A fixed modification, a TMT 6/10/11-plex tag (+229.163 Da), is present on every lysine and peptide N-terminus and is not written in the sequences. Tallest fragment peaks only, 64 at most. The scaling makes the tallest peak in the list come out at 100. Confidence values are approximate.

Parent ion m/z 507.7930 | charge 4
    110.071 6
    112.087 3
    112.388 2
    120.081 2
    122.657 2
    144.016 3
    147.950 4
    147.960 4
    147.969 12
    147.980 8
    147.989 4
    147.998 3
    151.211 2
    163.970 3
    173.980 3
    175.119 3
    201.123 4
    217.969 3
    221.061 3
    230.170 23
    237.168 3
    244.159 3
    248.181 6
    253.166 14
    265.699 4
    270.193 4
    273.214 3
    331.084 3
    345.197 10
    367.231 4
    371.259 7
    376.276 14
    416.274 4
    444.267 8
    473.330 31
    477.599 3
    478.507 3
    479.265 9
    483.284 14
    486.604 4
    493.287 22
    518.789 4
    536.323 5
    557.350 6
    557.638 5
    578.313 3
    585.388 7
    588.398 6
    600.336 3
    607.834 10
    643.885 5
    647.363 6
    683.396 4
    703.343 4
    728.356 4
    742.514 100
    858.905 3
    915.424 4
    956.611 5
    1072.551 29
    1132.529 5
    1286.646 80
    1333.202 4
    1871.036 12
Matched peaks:
376.276 y1 +K
473.330 y2 +P
237.168 y2^2+
742.514 y4 +LR
956.611 y6 +VD
536.323 y7^2+ +D
345.197 b1 +D
444.267 b2 +V
557.350 b3 +L
479.265 b6^2+ +REN[Deamidated]
1072.551 b7 +D
1286.646 b9 +VD
416.274 a2
270.193 internal-LR
112.087 immonium R-NH3
230.170 intact tag
Possible peptides:
  DVLREN[Deamidated]DVDLRPK	high
Modified residues: deamidation on N6; Formula: C82[13C]8H152N22[15N]2O28; Precursor mass error: +0.6 ppm; Explained intensity: 57%; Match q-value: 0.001; Protein match: Chloride channel CLIC-like protein 1 (CLCC1, A0A8I3MTH7); Measured neutral mass: 2027.143 Da

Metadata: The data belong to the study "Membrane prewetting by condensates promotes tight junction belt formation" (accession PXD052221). organism=Canis lupus familiaris. The digest was prepared with trypsin. Mass spectrometer: Orbitrap Fusion Lumos.